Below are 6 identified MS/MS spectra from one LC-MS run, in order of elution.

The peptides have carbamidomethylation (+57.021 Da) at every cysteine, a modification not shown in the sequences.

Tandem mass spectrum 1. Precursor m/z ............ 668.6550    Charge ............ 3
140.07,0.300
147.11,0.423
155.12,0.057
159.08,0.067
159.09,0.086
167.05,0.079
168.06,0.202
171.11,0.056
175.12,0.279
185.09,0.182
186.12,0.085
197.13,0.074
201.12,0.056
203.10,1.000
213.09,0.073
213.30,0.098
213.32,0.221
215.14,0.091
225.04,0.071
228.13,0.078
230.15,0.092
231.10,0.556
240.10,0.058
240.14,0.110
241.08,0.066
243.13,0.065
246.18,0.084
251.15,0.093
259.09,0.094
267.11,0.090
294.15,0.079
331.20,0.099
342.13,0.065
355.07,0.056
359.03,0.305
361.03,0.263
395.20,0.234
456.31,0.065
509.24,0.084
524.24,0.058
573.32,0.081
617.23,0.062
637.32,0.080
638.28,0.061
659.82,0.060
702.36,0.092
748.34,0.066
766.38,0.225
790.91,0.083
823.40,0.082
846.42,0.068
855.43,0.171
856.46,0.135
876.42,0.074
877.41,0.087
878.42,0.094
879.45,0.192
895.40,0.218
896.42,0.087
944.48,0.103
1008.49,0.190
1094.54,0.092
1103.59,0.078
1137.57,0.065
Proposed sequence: TEEELHEKELELETM[Oxidation]K (confidence 0.99)
Monoisotopic mass: 2002.9405 Da | Bond coverage: 9 of 15 | Protein match: Myosin motor domain-containing protein (DPMN_000729, A0A9D4MHX9) | Protein positions: 1544-1559 | Order not shown by the fragments: T1-E2, E3-K8
Peak assignments:
140.07,0.300 "n/a"
147.11,0.423 "y1"
155.12,0.057 "n/a"
159.08,0.067 "n/a"
159.09,0.086 "n/a"
167.05,0.079 "n/a"
168.06,0.202 "n/a"
171.11,0.056 "n/a"
175.12,0.279 "n/a"
185.09,0.182 "n/a"
186.12,0.085 "n/a"
197.13,0.074 "n/a"
201.12,0.056 "n/a"
203.10,1.000 "a2"
213.09,0.073 "b2-H2O"
213.30,0.098 "n/a"
213.32,0.221 "n/a"
215.14,0.091 "n/a"
225.04,0.071 "n/a"
228.13,0.078 "n/a"
230.15,0.092 "y2-CH4SO"
231.10,0.556 "b2"
240.10,0.058 "n/a"
240.14,0.110 "n/a"
241.08,0.066 "n/a"
243.13,0.065 "n/a"
246.18,0.084 "n/a"
251.15,0.093 "n/a"
259.09,0.094 "n/a"
267.11,0.090 "n/a"
294.15,0.079 "y2"
331.20,0.099 "y3-CH4SO"
342.13,0.065 "b3-H2O"
355.07,0.056 "n/a"
359.03,0.305 "n/a"
361.03,0.263 "n/a"
395.20,0.234 "y3"
456.31,0.065 "n/a"
509.24,0.084 "n/a"
524.24,0.058 "y4"
573.32,0.081 "y5-CH4SO"
617.23,0.062 "n/a"
637.32,0.080 "y5"
638.28,0.061 "n/a"
659.82,0.060 "n/a"
702.36,0.092 "n/a"
748.34,0.066 "n/a"
766.38,0.225 "y6"
790.91,0.083 "n/a"
823.40,0.082 "n/a"
846.42,0.068 "n/a"
855.43,0.171 "n/a"
856.46,0.135 "n/a"
876.42,0.074 "n/a"
877.41,0.087 "n/a"
878.42,0.094 "y14-H2O++"
879.45,0.192 "y7"
895.40,0.218 "n/a"
896.42,0.087 "n/a"
944.48,0.103 "n/a"
1008.49,0.190 "y8"
1094.54,0.092 "n/a"
1103.59,0.078 "n/a"
1137.57,0.065 "n/a"

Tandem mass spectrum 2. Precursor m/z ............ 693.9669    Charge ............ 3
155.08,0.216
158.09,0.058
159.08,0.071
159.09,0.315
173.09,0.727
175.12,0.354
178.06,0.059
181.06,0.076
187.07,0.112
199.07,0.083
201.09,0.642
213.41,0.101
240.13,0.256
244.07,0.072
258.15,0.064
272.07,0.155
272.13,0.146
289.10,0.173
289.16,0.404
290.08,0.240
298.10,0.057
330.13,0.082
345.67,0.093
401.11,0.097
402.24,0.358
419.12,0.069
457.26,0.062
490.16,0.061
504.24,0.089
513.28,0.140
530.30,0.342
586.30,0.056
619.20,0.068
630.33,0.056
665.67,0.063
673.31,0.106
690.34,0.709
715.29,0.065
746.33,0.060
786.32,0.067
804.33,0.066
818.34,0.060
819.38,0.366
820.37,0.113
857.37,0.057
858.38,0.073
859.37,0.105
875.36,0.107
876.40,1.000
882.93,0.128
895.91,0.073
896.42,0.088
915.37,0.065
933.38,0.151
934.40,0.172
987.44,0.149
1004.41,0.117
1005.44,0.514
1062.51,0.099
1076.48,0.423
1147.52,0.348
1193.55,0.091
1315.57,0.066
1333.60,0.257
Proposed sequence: AEECEKWAAEGECQINR (confidence 0.99)
Monoisotopic mass: 2078.8786 Da | Bond coverage: 15 of 16 | Order not shown by the fragments: A1-E2
Peak assignments:
155.08,0.216 "n/a"
158.09,0.058 "y1-NH3"
159.08,0.071 "internal-EG-CO"
159.09,0.315 "imm. W"
173.09,0.727 "a2"
175.12,0.354 "y1"
178.06,0.059 "n/a"
181.06,0.076 "n/a"
187.07,0.112 "internal-EG"
199.07,0.083 "n/a"
201.09,0.642 "b2"
213.41,0.101 "n/a"
240.13,0.256 "internal-EK-H2O"
244.07,0.072 "n/a"
258.15,0.064 "internal-EK"
272.07,0.155 "internal-EC-H2O"
272.13,0.146 "y2-NH3"
289.10,0.173 "internal-CQ"
289.16,0.404 "y2"
290.08,0.240 "internal-EC"
298.10,0.057 "n/a"
330.13,0.082 "b3"
345.67,0.093 "y5++"
401.11,0.097 "internal-EEC-H2O"
402.24,0.358 "y3"
419.12,0.069 "internal-EEC"
457.26,0.062 "internal-KWAA"
490.16,0.061 "b4"
504.24,0.089 "n/a"
513.28,0.140 "y4-NH3"
530.30,0.342 "y4"
586.30,0.056 "n/a"
619.20,0.068 "b5"
630.33,0.056 "n/a"
665.67,0.063 "n/a"
673.31,0.106 "y5-NH3"
690.34,0.709 "y5"
715.29,0.065 "n/a"
746.33,0.060 "n/a"
786.32,0.067 "n/a"
804.33,0.066 "n/a"
818.34,0.060 "n/a"
819.38,0.366 "y6"
820.37,0.113 "n/a"
857.37,0.057 "n/a"
858.38,0.073 "y7-H2O"
859.37,0.105 "y7-NH3"
875.36,0.107 "n/a"
876.40,1.000 "y7"
882.93,0.128 "n/a"
895.91,0.073 "n/a"
896.42,0.088 "n/a"
915.37,0.065 "b7-H2O"
933.38,0.151 "b7"
934.40,0.172 "n/a"
987.44,0.149 "y8-H2O"
1004.41,0.117 "b8"
1005.44,0.514 "y8"
1062.51,0.099 "n/a"
1076.48,0.423 "y9"
1147.52,0.348 "y10"
1193.55,0.091 "n/a"
1315.57,0.066 "y11-H2O"
1333.60,0.257 "y11"

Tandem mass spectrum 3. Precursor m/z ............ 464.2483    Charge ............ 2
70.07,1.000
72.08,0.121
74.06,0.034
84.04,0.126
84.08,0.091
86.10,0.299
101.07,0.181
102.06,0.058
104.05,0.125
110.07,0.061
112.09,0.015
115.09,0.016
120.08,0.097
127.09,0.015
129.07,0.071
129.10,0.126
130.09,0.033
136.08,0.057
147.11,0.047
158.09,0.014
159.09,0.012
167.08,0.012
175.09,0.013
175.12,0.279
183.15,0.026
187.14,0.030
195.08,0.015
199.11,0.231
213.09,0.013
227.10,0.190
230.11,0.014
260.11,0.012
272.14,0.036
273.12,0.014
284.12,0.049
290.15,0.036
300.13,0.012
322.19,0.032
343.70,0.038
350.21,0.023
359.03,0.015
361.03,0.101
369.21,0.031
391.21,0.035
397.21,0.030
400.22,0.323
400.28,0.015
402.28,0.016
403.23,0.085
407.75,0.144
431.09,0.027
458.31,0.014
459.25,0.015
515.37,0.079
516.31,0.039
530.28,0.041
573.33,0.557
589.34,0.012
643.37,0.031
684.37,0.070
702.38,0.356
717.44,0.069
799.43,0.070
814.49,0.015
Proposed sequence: GAPEGLLDR (confidence 0.99)
Monoisotopic mass: 926.4821 Da | Bond coverage: 7 of 8 | Protein match: P-type Ca(2+) transporter (DPMN_011761, A0A9D4N6R8) | Protein positions: 420-428 | Order not shown by the fragments: G1-A2
Peak assignments:
70.07,1.000 "imm. P"
72.08,0.121 "n/a"
74.06,0.034 "n/a"
84.04,0.126 "imm. E-H2O"
84.08,0.091 "n/a"
86.10,0.299 "imm. L/I"
101.07,0.181 "a2"
102.06,0.058 "imm. E"
104.05,0.125 "n/a"
110.07,0.061 "n/a"
112.09,0.015 "imm. R-NH3"
115.09,0.016 "n/a"
120.08,0.097 "n/a"
127.09,0.015 "n/a"
129.07,0.071 "b2"
129.10,0.126 "n/a"
130.09,0.033 "n/a"
136.08,0.057 "n/a"
147.11,0.047 "n/a"
158.09,0.014 "y1-NH3"
159.09,0.012 "n/a"
167.08,0.012 "n/a"
175.09,0.013 "n/a"
175.12,0.279 "y1"
183.15,0.026 "n/a"
187.14,0.030 "n/a"
195.08,0.015 "n/a"
199.11,0.231 "internal-PE-CO"
213.09,0.013 "n/a"
227.10,0.190 "internal-PE"
230.11,0.014 "n/a"
260.11,0.012 "n/a"
272.14,0.036 "n/a"
273.12,0.014 "y2-NH3"
284.12,0.049 "internal-PEG"
290.15,0.036 "y2"
300.13,0.012 "n/a"
322.19,0.032 "n/a"
343.70,0.038 "n/a"
350.21,0.023 "n/a"
359.03,0.015 "n/a"
361.03,0.101 "n/a"
369.21,0.031 "n/a"
391.21,0.035 "y7-H2O++"
397.21,0.030 "internal-PEGL"
400.22,0.323 "y7++"
400.28,0.015 "n/a"
402.28,0.016 "n/a"
403.23,0.085 "y3"
407.75,0.144 "n/a"
431.09,0.027 "n/a"
458.31,0.014 "n/a"
459.25,0.015 "n/a"
515.37,0.079 "n/a"
516.31,0.039 "y4"
530.28,0.041 "n/a"
573.33,0.557 "y5"
589.34,0.012 "n/a"
643.37,0.031 "n/a"
684.37,0.070 "y6-H2O"
702.38,0.356 "y6"
717.44,0.069 "n/a"
799.43,0.070 "y7"
814.49,0.015 "n/a"

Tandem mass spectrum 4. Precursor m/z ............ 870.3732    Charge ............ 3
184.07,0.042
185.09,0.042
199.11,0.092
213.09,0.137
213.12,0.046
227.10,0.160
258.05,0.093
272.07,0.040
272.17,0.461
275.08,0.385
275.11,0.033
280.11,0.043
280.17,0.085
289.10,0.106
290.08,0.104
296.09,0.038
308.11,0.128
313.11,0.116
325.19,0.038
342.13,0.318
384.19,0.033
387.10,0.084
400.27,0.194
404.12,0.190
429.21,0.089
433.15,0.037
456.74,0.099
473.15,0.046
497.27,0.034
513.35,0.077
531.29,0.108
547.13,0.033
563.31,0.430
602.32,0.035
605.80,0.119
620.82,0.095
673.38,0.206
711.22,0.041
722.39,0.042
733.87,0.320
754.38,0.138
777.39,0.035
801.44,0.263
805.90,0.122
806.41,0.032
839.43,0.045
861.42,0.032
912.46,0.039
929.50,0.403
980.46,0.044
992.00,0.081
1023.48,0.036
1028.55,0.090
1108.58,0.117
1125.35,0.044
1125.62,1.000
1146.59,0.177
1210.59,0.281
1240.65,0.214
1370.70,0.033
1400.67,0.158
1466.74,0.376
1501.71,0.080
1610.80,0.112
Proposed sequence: NCECFCQGSPEDPVQQCIKPR (confidence 0.99)
Monoisotopic mass: 2608.0927 Da | Bond coverage: 15 of 20 | Protein match: Metalloendopeptidase (DPMN_149958, A0A9D4FCS7) | Protein positions: 1066-1086 | Order not shown by the fragments: N1-C2, C6-Q7, P10-E11, P13-V14, P20-R21
Peak assignments:
184.07,0.042 "n/a"
185.09,0.042 "internal-SP"
199.11,0.092 "internal-PE-CO"
213.09,0.137 "n/a"
213.12,0.046 "n/a"
227.10,0.160 "internal-PE"
258.05,0.093 "b2-NH3"
272.07,0.040 "internal-CE-H2O"
272.17,0.461 "y2"
275.08,0.385 "b2"
275.11,0.033 "n/a"
280.11,0.043 "internal-CF-CO"
280.17,0.085 "n/a"
289.10,0.106 "internal-CQ"
290.08,0.104 "internal-CE"
296.09,0.038 "n/a"
308.11,0.128 "internal-CF"
313.11,0.116 "n/a"
325.19,0.038 "internal-PVQ"
342.13,0.318 "internal-PED"
384.19,0.033 "n/a"
387.10,0.084 "b3-NH3"
400.27,0.194 "y3"
404.12,0.190 "b3"
429.21,0.089 "n/a"
433.15,0.037 "internal-CQGS"
456.74,0.099 "y7-NH3++"
473.15,0.046 "n/a"
497.27,0.034 "n/a"
513.35,0.077 "y4"
531.29,0.108 "n/a"
547.13,0.033 "b4-NH3"
563.31,0.430 "y9++"
602.32,0.035 "n/a"
605.80,0.119 "n/a"
620.82,0.095 "y10++"
673.38,0.206 "y5"
711.22,0.041 "b5"
722.39,0.042 "n/a"
733.87,0.320 "y12++"
754.38,0.138 "n/a"
777.39,0.035 "y13++"
801.44,0.263 "y6"
805.90,0.122 "y14++"
806.41,0.032 "n/a"
839.43,0.045 "n/a"
861.42,0.032 "y15-NH3++"
912.46,0.039 "y7-NH3"
929.50,0.403 "y7"
980.46,0.044 "n/a"
992.00,0.081 "n/a"
1023.48,0.036 "y17++"
1028.55,0.090 "n/a"
1108.58,0.117 "y9-NH3"
1125.35,0.044 "b9-H2O"
1125.62,1.000 "y9"
1146.59,0.177 "n/a"
1210.59,0.281 "n/a"
1240.65,0.214 "y10"
1370.70,0.033 "n/a"
1400.67,0.158 "n/a"
1466.74,0.376 "y12"
1501.71,0.080 "n/a"
1610.80,0.112 "y14"

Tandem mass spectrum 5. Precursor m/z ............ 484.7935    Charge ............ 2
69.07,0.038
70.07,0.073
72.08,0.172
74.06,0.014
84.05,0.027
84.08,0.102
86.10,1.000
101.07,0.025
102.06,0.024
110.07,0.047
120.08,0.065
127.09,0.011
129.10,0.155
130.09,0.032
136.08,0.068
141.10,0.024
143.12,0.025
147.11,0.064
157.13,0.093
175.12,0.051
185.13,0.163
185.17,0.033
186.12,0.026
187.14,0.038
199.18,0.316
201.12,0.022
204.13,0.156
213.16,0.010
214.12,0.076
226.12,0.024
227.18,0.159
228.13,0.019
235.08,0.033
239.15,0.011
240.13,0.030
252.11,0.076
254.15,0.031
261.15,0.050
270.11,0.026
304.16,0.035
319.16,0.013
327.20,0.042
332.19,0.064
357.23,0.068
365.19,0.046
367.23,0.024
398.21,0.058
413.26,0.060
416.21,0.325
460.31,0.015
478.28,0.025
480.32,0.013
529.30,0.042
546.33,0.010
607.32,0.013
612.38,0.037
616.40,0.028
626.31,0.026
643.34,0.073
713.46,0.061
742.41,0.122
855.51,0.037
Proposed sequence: ILVNLPDGK (confidence 0.99)
Monoisotopic mass: 967.5702 Da | Bond coverage: 7 of 8 | Order not shown by the fragments: none
Peak assignments:
69.07,0.038 "n/a"
70.07,0.073 "imm. P"
72.08,0.172 "imm. V"
74.06,0.014 "n/a"
84.05,0.027 "n/a"
84.08,0.102 "imm. K-NH3"
86.10,1.000 "imm. L/I"
101.07,0.025 "n/a"
102.06,0.024 "n/a"
110.07,0.047 "n/a"
120.08,0.065 "n/a"
127.09,0.011 "n/a"
129.10,0.155 "y1-H2O"
130.09,0.032 "y1-NH3"
136.08,0.068 "n/a"
141.10,0.024 "n/a"
143.12,0.025 "n/a"
147.11,0.064 "y1"
157.13,0.093 "n/a"
175.12,0.051 "n/a"
185.13,0.163 "n/a"
185.17,0.033 "internal-LV-CO"
186.12,0.026 "y2-H2O"
187.14,0.038 "n/a"
199.18,0.316 "a2"
201.12,0.022 "n/a"
204.13,0.156 "y2"
213.16,0.010 "internal-LV"
214.12,0.076 "internal-VN"
226.12,0.024 "n/a"
227.18,0.159 "b2"
228.13,0.019 "internal-NL"
235.08,0.033 "n/a"
239.15,0.011 "n/a"
240.13,0.030 "n/a"
252.11,0.076 "n/a"
254.15,0.031 "n/a"
261.15,0.050 "n/a"
270.11,0.026 "internal-PDG"
304.16,0.035 "n/a"
319.16,0.013 "y3"
327.20,0.042 "internal-LVN"
332.19,0.064 "n/a"
357.23,0.068 "n/a"
365.19,0.046 "n/a"
367.23,0.024 "n/a"
398.21,0.058 "y4-H2O"
413.26,0.060 "n/a"
416.21,0.325 "y4"
460.31,0.015 "n/a"
478.28,0.025 "n/a"
480.32,0.013 "n/a"
529.30,0.042 "y5"
546.33,0.010 "n/a"
607.32,0.013 "n/a"
612.38,0.037 "n/a"
616.40,0.028 "n/a"
626.31,0.026 "y6-NH3"
643.34,0.073 "y6"
713.46,0.061 "n/a"
742.41,0.122 "y7"
855.51,0.037 "n/a"

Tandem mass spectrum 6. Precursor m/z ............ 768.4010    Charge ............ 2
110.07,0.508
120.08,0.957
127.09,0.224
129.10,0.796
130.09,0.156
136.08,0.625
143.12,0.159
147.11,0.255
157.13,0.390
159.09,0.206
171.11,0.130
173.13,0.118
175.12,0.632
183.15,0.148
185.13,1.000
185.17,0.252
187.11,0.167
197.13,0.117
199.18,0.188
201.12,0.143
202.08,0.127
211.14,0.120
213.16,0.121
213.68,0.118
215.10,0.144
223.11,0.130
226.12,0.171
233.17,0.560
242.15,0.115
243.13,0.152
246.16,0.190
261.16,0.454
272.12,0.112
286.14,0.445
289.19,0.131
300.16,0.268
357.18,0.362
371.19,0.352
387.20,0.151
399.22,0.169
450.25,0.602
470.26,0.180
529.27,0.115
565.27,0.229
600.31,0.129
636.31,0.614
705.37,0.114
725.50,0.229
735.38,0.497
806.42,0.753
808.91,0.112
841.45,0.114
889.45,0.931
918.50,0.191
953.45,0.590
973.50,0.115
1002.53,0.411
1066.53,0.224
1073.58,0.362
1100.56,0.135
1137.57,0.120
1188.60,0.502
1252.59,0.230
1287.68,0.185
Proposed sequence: IAVDAIM[Oxidation]AVADFQR (confidence 0.99)
Monoisotopic mass: 1534.7814 Da | Bond coverage: 11 of 13 | Protein match: T-complex protein 1 subunit epsilon (DPMN_078867, A0A9D3YRZ6) | Protein positions: 188-201 | Order not shown by the fragments: I1-A2, F12-Q13
Peak assignments:
110.07,0.508 "n/a"
120.08,0.957 "imm. F"
127.09,0.224 "n/a"
129.10,0.796 "n/a"
130.09,0.156 "n/a"
136.08,0.625 "n/a"
143.12,0.159 "n/a"
147.11,0.255 "n/a"
157.13,0.390 "a2"
159.09,0.206 "n/a"
171.11,0.130 "n/a"
173.13,0.118 "n/a"
175.12,0.632 "y1"
183.15,0.148 "n/a"
185.13,1.000 "b2"
185.17,0.252 "n/a"
187.11,0.167 "n/a"
197.13,0.117 "n/a"
199.18,0.188 "n/a"
201.12,0.143 "n/a"
202.08,0.127 "n/a"
211.14,0.120 "n/a"
213.16,0.121 "n/a"
213.68,0.118 "n/a"
215.10,0.144 "n/a"
223.11,0.130 "n/a"
226.12,0.171 "n/a"
233.17,0.560 "n/a"
242.15,0.115 "internal-AVA"
243.13,0.152 "n/a"
246.16,0.190 "n/a"
261.16,0.454 "n/a"
272.12,0.112 "n/a"
286.14,0.445 "internal-AVD"
289.19,0.131 "n/a"
300.16,0.268 "internal-DAI"
357.18,0.362 "internal-AVDA"
371.19,0.352 "n/a"
387.20,0.151 "n/a"
399.22,0.169 "b4"
450.25,0.602 "y3"
470.26,0.180 "b5"
529.27,0.115 "n/a"
565.27,0.229 "y4"
600.31,0.129 "n/a"
636.31,0.614 "y5"
705.37,0.114 "n/a"
725.50,0.229 "n/a"
735.38,0.497 "y6"
806.42,0.753 "y7"
808.91,0.112 "n/a"
841.45,0.114 "n/a"
889.45,0.931 "y8-CH4SO"
918.50,0.191 "n/a"
953.45,0.590 "y8"
973.50,0.115 "n/a"
1002.53,0.411 "y9-CH4SO"
1066.53,0.224 "y9"
1073.58,0.362 "y10-CH4SO"
1100.56,0.135 "n/a"
1137.57,0.120 "y10"
1188.60,0.502 "y11-CH4SO"
1252.59,0.230 "y11"
1287.68,0.185 "y12-CH4SO"

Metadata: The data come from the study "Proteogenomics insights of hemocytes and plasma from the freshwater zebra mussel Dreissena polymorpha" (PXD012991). Taxonomy: Dreissena polymorpha. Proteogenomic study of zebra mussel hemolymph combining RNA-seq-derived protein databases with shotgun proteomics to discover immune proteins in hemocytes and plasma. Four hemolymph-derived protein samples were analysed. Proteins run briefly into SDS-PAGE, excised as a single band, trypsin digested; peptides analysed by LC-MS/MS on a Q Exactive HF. Digestion enzyme: trypsin.